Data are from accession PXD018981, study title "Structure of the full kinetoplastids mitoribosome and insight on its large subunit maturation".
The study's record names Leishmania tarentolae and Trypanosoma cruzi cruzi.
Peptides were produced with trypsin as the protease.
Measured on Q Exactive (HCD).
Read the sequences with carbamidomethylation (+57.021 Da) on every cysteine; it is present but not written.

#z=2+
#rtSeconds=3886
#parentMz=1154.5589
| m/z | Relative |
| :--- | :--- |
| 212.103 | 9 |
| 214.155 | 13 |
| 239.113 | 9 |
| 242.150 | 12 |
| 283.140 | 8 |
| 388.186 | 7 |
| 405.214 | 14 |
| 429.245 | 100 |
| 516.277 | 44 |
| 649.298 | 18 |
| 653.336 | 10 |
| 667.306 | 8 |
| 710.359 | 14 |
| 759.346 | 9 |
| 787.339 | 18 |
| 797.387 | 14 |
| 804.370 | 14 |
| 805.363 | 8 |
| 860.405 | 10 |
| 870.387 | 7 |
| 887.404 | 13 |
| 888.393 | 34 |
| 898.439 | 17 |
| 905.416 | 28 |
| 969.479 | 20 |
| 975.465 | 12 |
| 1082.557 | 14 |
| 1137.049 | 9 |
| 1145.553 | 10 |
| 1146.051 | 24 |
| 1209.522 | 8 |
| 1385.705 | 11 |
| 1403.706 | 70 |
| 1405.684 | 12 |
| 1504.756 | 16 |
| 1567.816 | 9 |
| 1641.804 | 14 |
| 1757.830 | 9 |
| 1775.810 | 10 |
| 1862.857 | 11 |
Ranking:
  QLYFDHTPSHLATSGHSPNAK | confident, 99%
Modified residues: none; Molecular formula: C102H150N30O32; Calculated mass: 2307.1032 Da; Error: +0.0 ppm; Matched intensity: 88%; Bond coverage: 13 of 20; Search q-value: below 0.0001; Order not fixed by the main ion series: Q1-L2, F4-D5, P8-H10, P18-K21
Assignments: 429.245 (y4); 1403.706 (y14); 516.277 (y5); 888.393 (b7-NH3); 905.416 (b7); 1146.051 (precursor-NH3^2); 969.479 (y10); 649.298 (b5-H2O); 787.339 (b6-NH3); 898.439 (y9); 1504.756 (y15); 710.359 (y7); 797.387 (y8); 804.370 (b6); 1082.557 (y11); 405.214 (b3); 1641.804 (y16); 214.155 (a2); 887.404 (b7-H2O); 242.150 (b2); 1385.705 (y14-H2O); 1862.857 (b17-NH3); 653.336 (y6); 1145.553 (precursor-H2O^2); 1775.810 (b16-NH3); 239.113 (int(HT)); 212.103 (int(PN)); 283.140 (int(PNA)); 1209.522 (b10-NH3); 667.306 (b5); 388.186 (b3-NH3)